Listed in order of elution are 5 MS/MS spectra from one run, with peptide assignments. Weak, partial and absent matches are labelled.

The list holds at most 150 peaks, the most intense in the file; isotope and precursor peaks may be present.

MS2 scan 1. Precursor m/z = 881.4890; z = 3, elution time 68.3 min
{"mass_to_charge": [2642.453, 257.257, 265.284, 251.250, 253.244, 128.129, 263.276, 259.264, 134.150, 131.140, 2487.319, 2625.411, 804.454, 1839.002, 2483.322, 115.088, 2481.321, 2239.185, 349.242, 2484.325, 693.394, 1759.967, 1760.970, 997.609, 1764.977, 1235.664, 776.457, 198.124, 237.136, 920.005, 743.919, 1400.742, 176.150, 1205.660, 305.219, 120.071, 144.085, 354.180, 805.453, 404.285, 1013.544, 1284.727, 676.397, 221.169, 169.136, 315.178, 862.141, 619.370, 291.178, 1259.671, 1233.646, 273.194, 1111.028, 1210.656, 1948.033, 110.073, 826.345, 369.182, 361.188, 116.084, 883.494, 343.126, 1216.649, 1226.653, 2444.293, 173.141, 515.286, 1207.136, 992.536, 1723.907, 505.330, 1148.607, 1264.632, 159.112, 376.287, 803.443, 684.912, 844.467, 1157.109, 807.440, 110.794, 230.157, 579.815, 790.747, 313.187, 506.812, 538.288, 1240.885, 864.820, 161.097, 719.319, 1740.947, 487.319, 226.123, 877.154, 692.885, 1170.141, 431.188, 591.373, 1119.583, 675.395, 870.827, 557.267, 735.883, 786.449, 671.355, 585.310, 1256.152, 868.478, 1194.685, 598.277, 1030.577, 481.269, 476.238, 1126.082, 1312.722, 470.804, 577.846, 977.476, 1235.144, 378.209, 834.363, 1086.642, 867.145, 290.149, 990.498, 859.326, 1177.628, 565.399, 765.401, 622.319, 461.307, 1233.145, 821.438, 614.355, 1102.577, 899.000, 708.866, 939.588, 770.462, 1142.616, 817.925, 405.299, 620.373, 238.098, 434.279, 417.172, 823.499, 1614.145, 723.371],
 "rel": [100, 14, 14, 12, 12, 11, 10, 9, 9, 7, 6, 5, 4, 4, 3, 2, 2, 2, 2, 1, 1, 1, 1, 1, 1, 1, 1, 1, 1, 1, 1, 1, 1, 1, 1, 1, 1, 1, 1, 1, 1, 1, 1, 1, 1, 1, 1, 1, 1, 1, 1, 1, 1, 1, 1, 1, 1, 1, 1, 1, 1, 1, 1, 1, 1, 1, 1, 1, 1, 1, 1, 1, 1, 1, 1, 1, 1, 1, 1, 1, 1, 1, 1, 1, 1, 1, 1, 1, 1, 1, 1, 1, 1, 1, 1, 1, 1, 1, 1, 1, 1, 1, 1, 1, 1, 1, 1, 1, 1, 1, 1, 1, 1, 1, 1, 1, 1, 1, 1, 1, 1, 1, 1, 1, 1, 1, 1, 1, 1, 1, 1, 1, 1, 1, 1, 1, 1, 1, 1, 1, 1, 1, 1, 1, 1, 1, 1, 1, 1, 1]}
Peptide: (tmtpro)-VTNGQPQQTTGAASGGYIK(tmtpro)R
Match confidence: possible, 60%
Peak labels: reporter = 128.129, reporter = 131.140, reporter = 134.150, a1 = 376.287, b1 = 404.285, y5++ = 470.804, b2-H2O = 487.319, b2 = 505.330, a3 = 591.373, b3 = 619.370, b3 M+1 = 620.373, b4 = 676.397, y11++ = 692.885, a5 = 776.457, b5-H2O = 786.449, b5 = 804.454, b5 M+1 = 805.453, y13++ = 807.440, b6-H2O = 883.494, y15++ = 920.005, y6 = 997.609, y14-H2O = 1723.907, y15 = 1839.002, y19 = 2239.185, parent = 2642.453

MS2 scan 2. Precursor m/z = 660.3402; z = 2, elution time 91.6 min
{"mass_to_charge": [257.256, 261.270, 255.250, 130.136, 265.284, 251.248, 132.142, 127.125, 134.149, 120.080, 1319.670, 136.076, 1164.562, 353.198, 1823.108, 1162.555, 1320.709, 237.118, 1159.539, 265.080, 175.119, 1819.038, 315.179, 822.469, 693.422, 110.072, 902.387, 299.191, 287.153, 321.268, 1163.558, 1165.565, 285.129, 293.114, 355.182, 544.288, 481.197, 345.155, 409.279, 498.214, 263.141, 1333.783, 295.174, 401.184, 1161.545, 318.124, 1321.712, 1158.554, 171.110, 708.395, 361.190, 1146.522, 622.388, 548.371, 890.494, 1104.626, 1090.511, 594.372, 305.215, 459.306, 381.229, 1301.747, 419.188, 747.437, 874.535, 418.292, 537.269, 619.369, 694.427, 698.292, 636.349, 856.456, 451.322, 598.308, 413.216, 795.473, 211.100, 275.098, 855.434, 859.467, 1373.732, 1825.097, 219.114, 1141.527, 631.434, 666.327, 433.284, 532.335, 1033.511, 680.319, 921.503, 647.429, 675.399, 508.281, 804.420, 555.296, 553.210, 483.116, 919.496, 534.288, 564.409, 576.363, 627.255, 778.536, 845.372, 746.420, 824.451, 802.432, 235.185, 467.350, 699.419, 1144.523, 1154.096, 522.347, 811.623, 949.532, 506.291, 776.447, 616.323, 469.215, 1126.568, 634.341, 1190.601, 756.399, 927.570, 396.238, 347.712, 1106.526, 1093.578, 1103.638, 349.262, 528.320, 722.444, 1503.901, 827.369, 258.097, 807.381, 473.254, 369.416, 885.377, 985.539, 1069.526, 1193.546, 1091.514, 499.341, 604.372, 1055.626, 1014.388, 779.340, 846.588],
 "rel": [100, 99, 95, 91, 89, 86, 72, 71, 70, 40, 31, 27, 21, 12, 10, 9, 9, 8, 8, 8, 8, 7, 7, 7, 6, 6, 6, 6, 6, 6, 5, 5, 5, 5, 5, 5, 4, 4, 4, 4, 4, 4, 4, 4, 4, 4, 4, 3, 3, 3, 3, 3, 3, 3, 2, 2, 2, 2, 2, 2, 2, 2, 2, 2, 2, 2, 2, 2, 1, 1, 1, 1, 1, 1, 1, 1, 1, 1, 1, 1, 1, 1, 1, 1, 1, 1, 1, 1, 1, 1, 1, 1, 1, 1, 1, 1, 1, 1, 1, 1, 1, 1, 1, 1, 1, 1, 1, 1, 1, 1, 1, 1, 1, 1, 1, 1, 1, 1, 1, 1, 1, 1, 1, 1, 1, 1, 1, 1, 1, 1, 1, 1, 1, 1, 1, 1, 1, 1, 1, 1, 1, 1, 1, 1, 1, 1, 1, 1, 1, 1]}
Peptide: (tmtpro)-LGFAEYC(cam)R
Match confidence: probable, 90%
Mods: a TMTpro tag on the N-terminus and carbamidomethylation on C7 | Elemental formula: C53[13C]7H91N13[15N]2O16S | Error: -0.5 ppm | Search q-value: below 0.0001
Peak labels: Imm-F = 120.080, reporter = 127.125, reporter = 130.136, reporter = 132.142, reporter = 134.149, Imm-Y = 136.076, y1 = 175.119, cleaved tag = 305.215, y2-NH3 = 318.124, y3 = 498.214, b3-H2O = 604.372, b3 = 622.388, y4 = 627.255, b4 = 693.422, b4 M+1 = 694.427, y5 = 698.292, b5 = 822.469, y7 = 902.387, b6 = 985.539, parent = 1319.670

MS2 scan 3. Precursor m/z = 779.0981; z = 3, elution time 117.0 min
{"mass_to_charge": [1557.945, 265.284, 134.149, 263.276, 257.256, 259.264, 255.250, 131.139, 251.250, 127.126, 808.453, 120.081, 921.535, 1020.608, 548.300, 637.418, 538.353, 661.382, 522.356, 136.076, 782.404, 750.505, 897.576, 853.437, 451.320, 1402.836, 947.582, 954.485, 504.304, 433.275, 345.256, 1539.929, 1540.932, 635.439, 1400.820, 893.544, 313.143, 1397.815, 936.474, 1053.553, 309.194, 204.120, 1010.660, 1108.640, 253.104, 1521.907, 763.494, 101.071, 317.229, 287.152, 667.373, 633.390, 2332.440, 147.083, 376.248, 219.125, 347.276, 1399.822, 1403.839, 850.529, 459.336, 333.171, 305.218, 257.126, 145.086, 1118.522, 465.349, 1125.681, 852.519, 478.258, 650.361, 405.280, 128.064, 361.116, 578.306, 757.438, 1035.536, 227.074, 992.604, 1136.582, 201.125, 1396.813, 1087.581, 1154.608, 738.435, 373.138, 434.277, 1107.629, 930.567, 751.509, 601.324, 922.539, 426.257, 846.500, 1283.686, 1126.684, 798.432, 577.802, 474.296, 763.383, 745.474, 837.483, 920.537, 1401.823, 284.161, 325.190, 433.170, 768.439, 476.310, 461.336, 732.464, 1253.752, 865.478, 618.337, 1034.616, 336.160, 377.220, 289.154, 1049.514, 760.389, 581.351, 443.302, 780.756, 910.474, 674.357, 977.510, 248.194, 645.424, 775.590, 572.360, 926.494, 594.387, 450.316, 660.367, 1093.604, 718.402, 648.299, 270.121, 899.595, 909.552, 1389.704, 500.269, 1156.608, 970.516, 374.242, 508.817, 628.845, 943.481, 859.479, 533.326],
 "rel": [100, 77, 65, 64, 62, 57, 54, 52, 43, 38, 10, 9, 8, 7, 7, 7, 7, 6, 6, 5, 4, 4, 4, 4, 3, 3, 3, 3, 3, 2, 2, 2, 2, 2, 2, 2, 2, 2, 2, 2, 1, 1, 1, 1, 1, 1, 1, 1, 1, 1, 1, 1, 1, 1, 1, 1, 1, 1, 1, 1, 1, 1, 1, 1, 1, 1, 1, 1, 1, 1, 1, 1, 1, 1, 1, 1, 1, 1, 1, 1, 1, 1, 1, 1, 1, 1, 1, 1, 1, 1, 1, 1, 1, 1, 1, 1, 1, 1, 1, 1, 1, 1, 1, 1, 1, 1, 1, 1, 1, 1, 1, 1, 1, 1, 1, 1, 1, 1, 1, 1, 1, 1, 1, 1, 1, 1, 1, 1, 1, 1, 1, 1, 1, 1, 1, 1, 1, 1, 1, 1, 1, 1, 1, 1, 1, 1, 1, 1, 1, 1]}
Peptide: (tmtpro)-AQYDATVTFSPSQIAK(tmtpro)
Match confidence: probable, 90%
Mods: a TMTpro tag on the N-terminus and a TMTpro tag on K16 | Elemental formula: C93[13C]14H169N21[15N]4O32 | Error: +0.3 ppm | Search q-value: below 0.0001
Peak labels: Imm-Q = 101.071, Imm-F = 120.081, reporter = 127.126, reporter = 131.139, reporter = 134.149, Imm-Y = 136.076, b1 = 376.248, y1 = 451.320, y6++ = 474.296, a2 = 476.310, b2 = 504.304, y2 = 522.356, y3 = 635.439, b3 = 667.373, y4 = 763.494, y12-H2O++ = 768.439, b4 = 782.404, y5 = 850.529, b5 = 853.437, a6 = 926.494, b6-H2O = 936.474, y6 = 947.582, b6 = 954.485, y7 = 1034.616, b7-H2O = 1035.536, b7 = 1053.553, b8-H2O = 1136.582, b8 = 1154.608
Probably co-isolated: (tmtpro)-QDLFIVSK(tmtpro) [z=2] - y2 = 538.353, b2 = 548.300, y3 = 637.418, b3 = 661.382, y4 = 750.505, b4 = 808.453, y5 = 897.576, b5 = 921.535, y6 = 1010.660, b6 = 1020.608, b7 = 1107.629, y7 = 1125.681

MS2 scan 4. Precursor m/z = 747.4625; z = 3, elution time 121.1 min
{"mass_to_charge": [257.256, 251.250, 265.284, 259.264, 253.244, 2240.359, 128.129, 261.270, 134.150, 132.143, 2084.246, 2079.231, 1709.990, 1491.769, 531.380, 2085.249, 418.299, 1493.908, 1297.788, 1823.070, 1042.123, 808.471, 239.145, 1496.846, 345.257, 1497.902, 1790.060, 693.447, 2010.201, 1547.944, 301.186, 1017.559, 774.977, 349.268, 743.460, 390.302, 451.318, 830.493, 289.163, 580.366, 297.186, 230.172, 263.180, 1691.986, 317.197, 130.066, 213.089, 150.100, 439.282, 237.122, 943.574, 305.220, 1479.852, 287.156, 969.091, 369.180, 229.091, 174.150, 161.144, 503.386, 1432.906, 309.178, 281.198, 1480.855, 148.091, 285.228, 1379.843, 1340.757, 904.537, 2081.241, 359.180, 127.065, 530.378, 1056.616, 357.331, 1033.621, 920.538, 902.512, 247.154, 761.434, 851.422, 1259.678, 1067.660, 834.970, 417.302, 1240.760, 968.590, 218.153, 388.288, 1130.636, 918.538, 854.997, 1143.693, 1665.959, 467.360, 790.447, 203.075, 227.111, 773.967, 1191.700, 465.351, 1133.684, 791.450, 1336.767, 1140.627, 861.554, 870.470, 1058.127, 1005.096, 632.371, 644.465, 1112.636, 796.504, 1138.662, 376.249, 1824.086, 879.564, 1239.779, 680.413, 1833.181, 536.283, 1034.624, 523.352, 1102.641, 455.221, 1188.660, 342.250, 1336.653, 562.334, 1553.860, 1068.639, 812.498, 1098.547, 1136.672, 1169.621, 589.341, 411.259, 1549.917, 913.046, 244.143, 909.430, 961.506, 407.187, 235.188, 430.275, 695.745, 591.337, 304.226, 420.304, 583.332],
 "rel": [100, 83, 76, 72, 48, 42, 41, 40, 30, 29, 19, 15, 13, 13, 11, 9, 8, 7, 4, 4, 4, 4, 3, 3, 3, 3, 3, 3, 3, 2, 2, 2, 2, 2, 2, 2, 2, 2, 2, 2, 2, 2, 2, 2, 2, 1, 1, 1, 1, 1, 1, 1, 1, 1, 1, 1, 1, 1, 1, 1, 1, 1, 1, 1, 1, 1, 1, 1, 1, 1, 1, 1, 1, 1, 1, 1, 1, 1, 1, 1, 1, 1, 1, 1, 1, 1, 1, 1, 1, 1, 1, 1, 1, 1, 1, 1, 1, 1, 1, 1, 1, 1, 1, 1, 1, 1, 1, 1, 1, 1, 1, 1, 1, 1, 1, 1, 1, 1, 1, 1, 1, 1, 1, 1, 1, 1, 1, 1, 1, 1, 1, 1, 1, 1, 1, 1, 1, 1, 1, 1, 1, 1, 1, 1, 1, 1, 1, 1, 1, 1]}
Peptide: (tmtpro)-LIPDSIGK(tmtpro)DIEK(tmtpro)
Match confidence: probable, 90%
Mods: a TMTpro tag on the N-terminus, a TMTpro tag on K8 and a TMTpro tag on K12 | Elemental formula: C83[13C]21H177N17[15N]6O29 | Error: +2.1 ppm | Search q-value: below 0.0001
Peak labels: reporter = 128.129, reporter = 132.143, reporter = 134.150, a1 = 390.302, b1 = 418.299, y1 = 451.318, a2 = 503.386, b2 = 531.380, y2 = 580.366, y3 = 693.447, b4 = 743.460, y4-H2O = 790.447, y4-H2O M+1 = 791.450, y4 = 808.471, b5 = 830.493, b6 = 943.574, y5 = 1240.760, y6 = 1297.788, b8 = 1432.906, y8 = 1497.902, b9 = 1547.944, y10-H2O = 1691.986, y10 = 1709.990, b11 = 1790.060, y11 = 1823.070, y11 M+1 = 1824.086, parent = 2240.359

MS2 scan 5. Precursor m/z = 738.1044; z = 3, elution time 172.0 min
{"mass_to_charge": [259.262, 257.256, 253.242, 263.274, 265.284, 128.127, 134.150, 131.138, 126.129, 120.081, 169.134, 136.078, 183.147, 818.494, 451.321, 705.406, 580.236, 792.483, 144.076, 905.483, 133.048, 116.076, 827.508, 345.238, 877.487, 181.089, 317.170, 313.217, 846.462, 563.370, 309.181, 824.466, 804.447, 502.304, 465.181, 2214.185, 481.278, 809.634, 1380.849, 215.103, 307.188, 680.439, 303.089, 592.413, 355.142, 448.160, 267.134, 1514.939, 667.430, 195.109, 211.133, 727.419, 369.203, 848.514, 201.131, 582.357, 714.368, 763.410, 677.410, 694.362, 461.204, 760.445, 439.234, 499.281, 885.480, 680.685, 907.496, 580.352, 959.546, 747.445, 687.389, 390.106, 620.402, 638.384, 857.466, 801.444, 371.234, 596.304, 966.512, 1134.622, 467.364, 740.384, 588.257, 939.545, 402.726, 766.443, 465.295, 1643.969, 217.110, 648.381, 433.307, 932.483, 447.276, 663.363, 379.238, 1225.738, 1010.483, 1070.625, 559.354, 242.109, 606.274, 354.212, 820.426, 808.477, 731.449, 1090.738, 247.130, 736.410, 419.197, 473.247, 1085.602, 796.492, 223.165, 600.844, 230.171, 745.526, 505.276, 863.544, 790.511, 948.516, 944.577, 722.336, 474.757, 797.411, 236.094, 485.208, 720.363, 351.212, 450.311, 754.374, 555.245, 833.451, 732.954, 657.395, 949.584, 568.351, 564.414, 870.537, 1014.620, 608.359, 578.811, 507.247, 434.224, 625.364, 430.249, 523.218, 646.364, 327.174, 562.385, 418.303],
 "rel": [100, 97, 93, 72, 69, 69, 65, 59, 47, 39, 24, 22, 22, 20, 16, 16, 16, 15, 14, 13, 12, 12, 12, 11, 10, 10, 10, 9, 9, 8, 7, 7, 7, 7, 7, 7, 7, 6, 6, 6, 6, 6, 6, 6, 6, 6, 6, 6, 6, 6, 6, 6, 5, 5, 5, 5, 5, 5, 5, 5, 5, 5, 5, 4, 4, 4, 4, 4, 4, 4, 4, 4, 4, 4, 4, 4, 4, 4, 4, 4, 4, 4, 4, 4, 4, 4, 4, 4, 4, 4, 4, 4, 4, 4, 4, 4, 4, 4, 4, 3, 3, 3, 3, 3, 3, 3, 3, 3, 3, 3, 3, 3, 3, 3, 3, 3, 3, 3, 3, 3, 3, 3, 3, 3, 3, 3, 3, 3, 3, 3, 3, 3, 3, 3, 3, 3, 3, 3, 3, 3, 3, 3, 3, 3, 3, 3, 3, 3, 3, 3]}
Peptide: (tmtpro)-LASEIPVLEEFPLVPVR
Match confidence: likely, 65%
Peak labels: Imm-F = 120.081, reporter = 126.129, reporter = 128.127, reporter = 131.138, reporter = 134.150, y3-NH3 = 354.212, y3 = 371.234, a4 = 677.410, y6 = 680.439, b4-H2O = 687.389, b4 = 705.406, b5 = 818.494, y7 = 827.508, b7 = 1014.620, y9 = 1085.602

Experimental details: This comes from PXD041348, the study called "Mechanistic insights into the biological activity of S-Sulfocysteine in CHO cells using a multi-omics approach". Sample origin: Cricetulus griseus. Peptides were produced with trypsin as the protease. Instrument for these spectra: timsTOF Pro.